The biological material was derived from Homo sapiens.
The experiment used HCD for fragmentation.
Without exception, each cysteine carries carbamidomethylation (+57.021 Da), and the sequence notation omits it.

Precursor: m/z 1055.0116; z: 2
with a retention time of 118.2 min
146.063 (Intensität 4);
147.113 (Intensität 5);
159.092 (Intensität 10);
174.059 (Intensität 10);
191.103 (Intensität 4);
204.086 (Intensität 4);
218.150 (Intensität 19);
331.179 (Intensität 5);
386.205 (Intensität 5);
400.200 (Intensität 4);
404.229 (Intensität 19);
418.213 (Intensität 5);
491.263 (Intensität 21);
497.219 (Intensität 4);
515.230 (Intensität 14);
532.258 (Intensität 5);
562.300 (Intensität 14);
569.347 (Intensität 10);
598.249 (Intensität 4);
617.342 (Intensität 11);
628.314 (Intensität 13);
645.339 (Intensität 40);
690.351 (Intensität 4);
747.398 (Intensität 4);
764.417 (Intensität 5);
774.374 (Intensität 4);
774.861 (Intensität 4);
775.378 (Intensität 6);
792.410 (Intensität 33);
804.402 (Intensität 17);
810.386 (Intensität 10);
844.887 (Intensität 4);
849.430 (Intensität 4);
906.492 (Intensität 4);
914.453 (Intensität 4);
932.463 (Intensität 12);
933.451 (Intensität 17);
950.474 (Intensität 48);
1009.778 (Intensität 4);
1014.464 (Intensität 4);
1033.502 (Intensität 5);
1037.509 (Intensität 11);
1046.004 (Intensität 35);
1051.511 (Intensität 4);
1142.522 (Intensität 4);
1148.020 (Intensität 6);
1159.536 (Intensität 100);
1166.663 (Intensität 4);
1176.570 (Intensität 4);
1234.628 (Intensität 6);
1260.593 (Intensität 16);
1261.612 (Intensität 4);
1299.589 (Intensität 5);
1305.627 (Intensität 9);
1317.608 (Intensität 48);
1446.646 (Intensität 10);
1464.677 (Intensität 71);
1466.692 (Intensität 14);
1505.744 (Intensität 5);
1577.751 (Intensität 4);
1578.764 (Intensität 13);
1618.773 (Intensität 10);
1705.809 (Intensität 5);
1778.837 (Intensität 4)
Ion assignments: 147.113 is y1 +K | 218.150 is y2 +A | 404.229 is y3 +W | 491.263 is y4 +S | 562.300 is y5 +A | 690.351 is y6 +Q | 804.402 is y7 +N | 933.451 is y8 +E | 1159.536 is y10 +PE | 1260.593 is y11 +T | 1317.608 is y12 +G | 1464.677 is y13 +F | 1577.751 is y14 +I | 1778.837 is y16 +SN | 331.179 is b3 +KMA | 418.213 is b4 +S | 532.258 is b5 +N | 645.339 is b6 +I | 792.410 is b7 +F | 849.430 is b8 +G | 950.474 is b9 +T | 1176.570 is b11 +PE | 1305.627 is b12 +E | 774.374 is b14 2+ +NQ | 1618.773 is b15 +A | 1705.809 is b16 +S | 1142.522 is y10-NH3 | 1299.589 is y12-H2O | 1446.646 is y13-H2O | 400.200 is b4-H2O | 515.230 is b5-NH3 | 628.314 is b6-NH3 | 775.378 is b7-NH3 | 932.463 is b9-H2O | 844.887 is b16-NH3 2+ | 617.342 is a6 | 764.417 is a7 | 1046.004 is precursor-H2O 2+ | 386.205 is int. ASNI | 598.249 is int. PEENQ | 159.092 is imm W
Shortlist:
  KMASNIFGTPEENQASWAK, 99%
Modifications: none | Molecular formula: C92H141N25O30S | Calculated mass: 2107.9997 Da | Intensity explained: 83% | Bonds covered: 15 of 18 | From protein: Jupiter microtubule associated homolog 1 (JPT1, Q9UK76) | Location: 46-64